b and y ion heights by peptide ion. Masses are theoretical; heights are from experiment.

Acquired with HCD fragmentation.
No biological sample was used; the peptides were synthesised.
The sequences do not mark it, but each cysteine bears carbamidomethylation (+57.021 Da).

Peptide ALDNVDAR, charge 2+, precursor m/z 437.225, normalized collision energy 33
[175.119,10] y1, [185.128,18] b2, [246.156,70] y2, [300.155,5] b3, [361.183,20] y3, [460.251,10] y4, [574.294,38] y5, [689.321,100] y6,
[802.405,6] y7

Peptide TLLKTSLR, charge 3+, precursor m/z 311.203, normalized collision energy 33
[175.119,29] y1, [215.139,3] b2, [288.203,6] y2, [302.692,4] y5²⁺, [375.235,22] y3, [476.283,100] y4, [604.378,44] y5, [717.462,8] y6

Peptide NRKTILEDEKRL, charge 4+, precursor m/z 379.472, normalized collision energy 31
[132.102,9] y1, [208.653,14] y3²⁺, [250.651,26] b4²⁺, [271.151,29] b2, [273.174,51] y4²⁺, [288.203,71] y2, [307.193,11] b5²⁺, [330.687,23] y5²⁺,
[363.735,9] b6²⁺, [395.209,57] y6²⁺, [399.246,89] b3, [416.298,80] y3, [451.751,91] y7²⁺, [485.769,29] b8²⁺, [500.294,34] b4, [508.293,14] y8²⁺,
[545.341,34] y4, [613.378,40] b5, [660.367,86] y5, [726.462,9] b6, [789.410,100] y6, [902.494,37] y7

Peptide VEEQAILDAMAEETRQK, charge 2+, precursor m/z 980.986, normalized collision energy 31
[229.118,26] b2, [358.161,13] b3, [486.219,6] b4, [532.320,17] y4, [557.257,51] b5, [661.363,17] y5, [670.341,28] b6, [783.425,4] b7,
[790.405,17] y6, [802.409,4] y14²⁺, [861.442,32] y7, [866.930,15] y15²⁺, [898.452,6] b8, [931.452,4] y16²⁺, [992.483,34] y8, [1063.520,66] y9,
[1178.547,70] y10, [1291.631,100] y11, [1404.715,36] y12, [1475.752,23] y13

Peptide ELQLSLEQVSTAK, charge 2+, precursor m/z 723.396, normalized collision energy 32
[147.113,8] y1, [218.150,7] y2, [243.134,11] b2, [319.198,11] y3, [371.193,37] b3, [406.230,35] y4, [484.277,5] b4, [505.298,14] y5,
[571.309,5] b5, [602.333,2] y11²⁺, [633.357,20] y6, [684.393,1] b6, [762.399,43] y7, [875.483,37] y8, [962.515,100] y9, [1075.599,52] y10,
[1203.658,12] y11

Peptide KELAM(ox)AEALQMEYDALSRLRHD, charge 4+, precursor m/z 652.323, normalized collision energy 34
[134.045,9] y1, [258.145,3] b2, [271.104,9] y2, [295.154,17] b5²⁺, [330.673,5] b6²⁺, [371.229,8] b3, [395.194,17] b7²⁺, [427.205,2] y3,
[430.713,11] b8²⁺, [442.266,16] b4, [448.757,3] y7²⁺, [484.275,47] y8²⁺, [487.255,3] b9²⁺, [540.289,6] y4, [541.789,12] y9²⁺, [551.284,3] b10²⁺,
[589.301,17] b5, [623.320,48] y10²⁺, [660.339,20] b6, [673.330,5] y17³⁺, [687.842,61] y11²⁺, [753.362,100] y12²⁺, [789.381,22] b7, [817.391,97] y13²⁺,
[860.418,42] b8, [873.933,16] y14²⁺, [909.452,14] y15²⁺, [973.502,11] b9, [1101.561,5] b10

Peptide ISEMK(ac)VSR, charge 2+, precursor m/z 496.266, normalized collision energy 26
[175.119,14] y1, [201.123,22] b2, [262.151,16] y2, [330.166,6] b3, [331.686,6] y5²⁺, [361.219,19] y3, [396.208,7] y6²⁺, [439.724,15] y7²⁺,
[531.325,23] y4, [662.365,38] y5, [791.408,62] y6, [878.440,100] y7

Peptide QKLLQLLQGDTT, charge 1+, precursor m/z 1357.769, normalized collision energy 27
[257.161,4] b2, [370.245,14] b3, [483.329,12] b4, [521.220,22] y5, [611.388,29] b5, [634.304,16] y6, [724.472,64] b6, [747.388,20] y7,
[837.556,93] b7, [875.447,34] y8, [965.614,100] b8, [988.531,19] y9, [1022.636,27] b9, [1101.615,14] y10, [1137.663,81] b10, [1238.710,49] b11

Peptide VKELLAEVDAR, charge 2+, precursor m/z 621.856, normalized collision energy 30
[175.119,4] y1, [228.171,22] b2, [246.156,45] y2, [357.213,19] b3, [361.183,3] y3, [460.251,8] y4, [470.297,7] b4, [572.322,28] y10²⁺,
[583.381,9] b5, [589.294,17] y5, [654.419,5] b6, [660.331,58] y6, [773.415,55] y7, [783.461,2] b7, [882.529,1] b8, [886.499,50] y8,
[997.556,14] b9, [1015.542,100] y9, [1143.637,2] y10

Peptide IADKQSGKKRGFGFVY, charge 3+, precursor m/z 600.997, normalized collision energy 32
[182.081,100] y1, [185.128,11] b2, [281.150,15] y2, [300.155,5] b3, [428.250,2] b4, [556.309,6] b5, [623.341,2] y11²⁺, [643.341,2] b6,
[658.875,2] b12²⁺, [687.370,8] y12²⁺, [700.362,1] b7, [751.417,10] y13²⁺, [760.920,87] b14²⁺, [808.931,20] y14²⁺, [810.454,54] b15²⁺, [844.449,26] y15²⁺,
[845.430,9] y7, [1245.674,1] y11

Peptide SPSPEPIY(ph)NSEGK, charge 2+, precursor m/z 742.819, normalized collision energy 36
[147.113,7] y1, [185.092,60] b2, [204.134,21] y2, [272.124,19] b3, [333.177,3] y3, [369.177,3] b4, [420.209,9] y4, [445.686,1] y7²⁺,
[494.213,54] y8²⁺, [498.219,8] b5, [534.252,12] y5, [607.260,10] y10²⁺, [650.776,1] y11²⁺, [699.303,2] y12²⁺, [777.281,28] y6, [890.366,10] y7,
[951.386,1] b8, [987.418,100] y8, [1116.461,6] y9, [1213.514,20] y10, [1300.546,8] y11

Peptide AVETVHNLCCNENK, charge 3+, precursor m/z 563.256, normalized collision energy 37
[147.113,29] y1, [171.113,100] b2, [261.156,55] y2, [300.155,4] b3, [390.198,8] y3, [412.655,2] y6²⁺, [469.197,3] y7²⁺, [504.241,21] y4,
[526.218,4] y8²⁺, [594.748,69] y9²⁺, [637.330,2] b6, [644.282,9] y10²⁺, [664.272,30] y5, [694.806,9] y11²⁺, [759.327,19] y12²⁺, [808.861,5] y13²⁺,
[824.303,39] y6, [937.387,33] y7, [1051.430,61] y8, [1188.488,24] y9, [1287.557,3] y10